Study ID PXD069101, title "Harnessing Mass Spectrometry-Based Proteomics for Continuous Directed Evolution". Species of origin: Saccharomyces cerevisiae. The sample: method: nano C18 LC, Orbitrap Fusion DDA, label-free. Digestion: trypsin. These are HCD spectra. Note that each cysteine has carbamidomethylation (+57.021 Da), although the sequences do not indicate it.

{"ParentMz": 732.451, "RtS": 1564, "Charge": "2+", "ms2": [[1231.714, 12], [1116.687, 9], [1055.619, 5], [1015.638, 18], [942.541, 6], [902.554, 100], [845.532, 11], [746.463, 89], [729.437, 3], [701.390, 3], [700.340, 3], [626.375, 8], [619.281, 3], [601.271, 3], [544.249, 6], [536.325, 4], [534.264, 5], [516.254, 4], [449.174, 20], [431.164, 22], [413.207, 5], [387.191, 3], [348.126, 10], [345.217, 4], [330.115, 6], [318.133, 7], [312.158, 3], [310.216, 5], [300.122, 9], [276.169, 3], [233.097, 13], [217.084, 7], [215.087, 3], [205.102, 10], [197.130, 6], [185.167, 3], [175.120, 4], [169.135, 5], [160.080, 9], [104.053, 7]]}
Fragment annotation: 185.17 a2; 310.22 b3; 345.22 y3; 626.38 y12^2; 701.39 y7; 942.54 y9; 1055.62 y10
Proposed sequence: LVPVLLQAIGDPTK
Probability correct: 90%
Also possible: nothing close
Calculated monoisotopic mass: 1462.8759 Da
Backbone bonds with an ion: 6 of 13
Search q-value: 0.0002
Source protein: eIF-2-alpha kinase activator GCN1 (GCN1, P33892)
Organism: Saccharomyces cerevisiae